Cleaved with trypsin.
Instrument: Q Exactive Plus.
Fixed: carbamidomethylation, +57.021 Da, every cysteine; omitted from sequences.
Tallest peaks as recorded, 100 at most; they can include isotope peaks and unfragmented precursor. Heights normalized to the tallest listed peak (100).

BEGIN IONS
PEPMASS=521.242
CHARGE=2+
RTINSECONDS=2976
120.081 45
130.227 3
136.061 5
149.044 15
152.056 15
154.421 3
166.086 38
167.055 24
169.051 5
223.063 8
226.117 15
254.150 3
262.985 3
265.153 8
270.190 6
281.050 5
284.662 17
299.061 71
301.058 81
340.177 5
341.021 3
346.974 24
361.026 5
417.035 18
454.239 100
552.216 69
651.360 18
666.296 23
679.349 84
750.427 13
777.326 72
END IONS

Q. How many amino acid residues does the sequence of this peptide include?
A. 8 residues long.

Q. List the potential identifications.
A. {"RIS[+79.9663]DPQVF": "99%"}

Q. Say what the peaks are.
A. y(1)+ +F 166.086 | y(2)+ +V 265.153 | b(2)+ +RI 270.190 | b(4)+ +S[+79.9663]D 552.216 | b(6)+ +PQ 777.326 | b(4)-H3PO4+ 454.239 | b(6)-H3PO4+ 679.349 | b(6)-H3PO4++ 340.177 | PQ internal 226.117 | Imm-F 120.081

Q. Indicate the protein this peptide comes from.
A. Filamin A-interacting protein 1-like (FILIP1L, Q4L180), residues 789 to 796.

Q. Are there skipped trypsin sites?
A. 1 missed: after R1.

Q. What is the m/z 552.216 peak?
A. m/z 552.216, ion b(4)+, the first 4 residues (RISD), charge 1+.

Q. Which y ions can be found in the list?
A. y1 and y2.